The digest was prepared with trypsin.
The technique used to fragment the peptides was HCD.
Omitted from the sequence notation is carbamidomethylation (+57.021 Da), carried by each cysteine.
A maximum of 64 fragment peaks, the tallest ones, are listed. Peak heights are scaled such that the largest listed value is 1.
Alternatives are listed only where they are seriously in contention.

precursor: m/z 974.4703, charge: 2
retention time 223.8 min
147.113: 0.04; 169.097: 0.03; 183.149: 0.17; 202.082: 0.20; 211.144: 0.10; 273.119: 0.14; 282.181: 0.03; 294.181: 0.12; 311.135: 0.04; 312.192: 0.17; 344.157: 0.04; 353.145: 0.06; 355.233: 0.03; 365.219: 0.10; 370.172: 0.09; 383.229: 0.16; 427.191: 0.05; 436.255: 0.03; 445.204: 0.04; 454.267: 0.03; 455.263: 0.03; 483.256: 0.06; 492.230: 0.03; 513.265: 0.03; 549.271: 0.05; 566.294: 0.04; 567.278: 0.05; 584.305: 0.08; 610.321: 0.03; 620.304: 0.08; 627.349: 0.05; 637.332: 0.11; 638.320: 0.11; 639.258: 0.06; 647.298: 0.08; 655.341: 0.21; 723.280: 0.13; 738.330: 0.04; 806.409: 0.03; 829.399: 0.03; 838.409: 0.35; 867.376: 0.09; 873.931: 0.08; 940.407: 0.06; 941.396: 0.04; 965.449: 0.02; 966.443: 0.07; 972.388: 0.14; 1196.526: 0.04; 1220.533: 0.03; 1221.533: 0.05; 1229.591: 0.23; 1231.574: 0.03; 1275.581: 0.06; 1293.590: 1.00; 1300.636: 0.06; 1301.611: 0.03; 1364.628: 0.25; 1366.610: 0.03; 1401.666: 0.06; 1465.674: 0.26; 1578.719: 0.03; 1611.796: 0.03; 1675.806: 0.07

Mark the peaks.
147.113 (y1+); 492.230 (y4+); 738.330 (y6+); 867.376 (y7+); 966.443 (y8+); 1196.526 (y10+); 1293.590 (y11+); 647.298 (y11++); 1364.628 (y12+); 1465.674 (y13+); 1675.806 (y15+); 838.409 (y15++); 873.931 (y16++); 202.082 (b2+); 273.119 (b3+); 370.172 (b4+); 483.256 (b5+); 584.305 (b6+); 655.341 (b7+); 1229.591 (y11-CH4SO+); 1275.581 (y11-H2O+); 1401.666 (y13-CH4SO+); 806.409 (y15-CH4SO++); 829.399 (y15-H2O++); 353.145 (b4-NH3+); 566.294 (b6-H2O+); 567.278 (b6-NH3+); 637.332 (b7-H2O+); 638.320 (b7-NH3+); 455.263 (a5+); 627.349 (a7+); 169.097 (internal-AP); 183.149 (internal-PI-CO); 211.144 (internal-PI); 282.181 (internal-API); 294.181 (internal-PIT-H2O); 312.192 (internal-PIT); 383.229 (internal-APIT)

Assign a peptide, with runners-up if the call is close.
SNAPITAPTEVEVM(ox)DETK
Estimated probability: 99%

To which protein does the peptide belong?
Casein kinase I isoform gamma-3 (CSNK1G3, Q9Y6M4), residues 413 to 430.

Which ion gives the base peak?
m/z 1293.590 = y11+; the last 11 residues (PTEVEVMDETK), charge 1+.